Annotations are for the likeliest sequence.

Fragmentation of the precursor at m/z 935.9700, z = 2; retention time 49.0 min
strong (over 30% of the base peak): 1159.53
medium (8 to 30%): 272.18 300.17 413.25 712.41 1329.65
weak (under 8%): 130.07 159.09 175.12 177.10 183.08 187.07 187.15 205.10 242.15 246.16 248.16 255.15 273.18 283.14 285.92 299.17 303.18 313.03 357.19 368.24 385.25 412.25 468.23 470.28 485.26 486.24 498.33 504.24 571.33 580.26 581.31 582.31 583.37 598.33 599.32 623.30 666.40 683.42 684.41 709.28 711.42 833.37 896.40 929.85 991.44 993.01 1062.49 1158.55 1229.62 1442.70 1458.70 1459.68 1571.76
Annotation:
mz,ion
159.09,imm. W
175.12,y1
187.07,internal Q[+0.9840]G
246.16,y2
272.18,a2
300.17,b2
357.19,y3-H2O
413.25,b3
486.24,y4-H2O
504.24,y4
571.33,a5
580.26,y11++
581.31,b5-H2O
599.32,b5
684.41,a6
712.41,b6
833.37,y7
991.44,y9
1062.49,y10
1159.53,y11
1329.65,y13
1458.70,y14
1571.76,y15
Likeliest peptide: WLLQ[+0.9840]GIPAGTAEEEEAR (99%)
Modified residues: deamidation on Q4; Molecular formula: C82H127N21O29; Mass error: +7.8 ppm; Protein match: PALM2-AKAP2 fusion protein (PALM2AKAP2, Q9Y2D5); Protein positions: 50-66; Precursor neutral mass: 1869.925 Da; Order taken from the database: W1-L2, G9-T10, A11-E13

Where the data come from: The sample comes from Homo sapiens. For digestion, trypsin was used. Fragmentation used: HCD.